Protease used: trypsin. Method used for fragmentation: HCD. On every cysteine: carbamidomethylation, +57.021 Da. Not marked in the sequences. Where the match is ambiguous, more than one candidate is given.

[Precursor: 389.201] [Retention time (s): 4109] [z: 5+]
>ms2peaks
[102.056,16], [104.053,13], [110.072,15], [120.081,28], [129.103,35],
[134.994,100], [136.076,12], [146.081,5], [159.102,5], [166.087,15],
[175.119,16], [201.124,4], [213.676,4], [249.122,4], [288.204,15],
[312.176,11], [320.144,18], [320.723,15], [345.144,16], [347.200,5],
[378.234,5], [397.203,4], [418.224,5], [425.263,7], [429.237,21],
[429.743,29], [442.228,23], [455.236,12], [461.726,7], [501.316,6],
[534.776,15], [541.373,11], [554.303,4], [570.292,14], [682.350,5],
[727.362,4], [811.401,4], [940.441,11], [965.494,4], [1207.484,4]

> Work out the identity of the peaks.
ion	m/z
y1	175.12
y2	288.20
y3	425.26
y4	554.30
y5	682.35
y6	811.40
y7	940.44
y8^2+	534.78
y9^2+	570.29
y10^3+	418.22
y6-18^2+	397.20
y7-18^2+	461.73
immonium E	102.06
immonium M	104.05
immonium H	110.07

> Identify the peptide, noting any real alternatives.
MKTEAELAKEEQEHLR, 99%

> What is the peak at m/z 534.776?
At m/z 534.776: y8^2+, corresponding to the last 8 residues (KEEQEHLR), charge 2+.

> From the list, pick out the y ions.
y1, y2, y3, y4, y5, y6, y7, y8, y9 and y10.

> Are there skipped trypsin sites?
2 missed: after K2 and K9.

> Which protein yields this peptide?
Nucleolar protein 14 (NOP14, P78316), residues 272 to 287.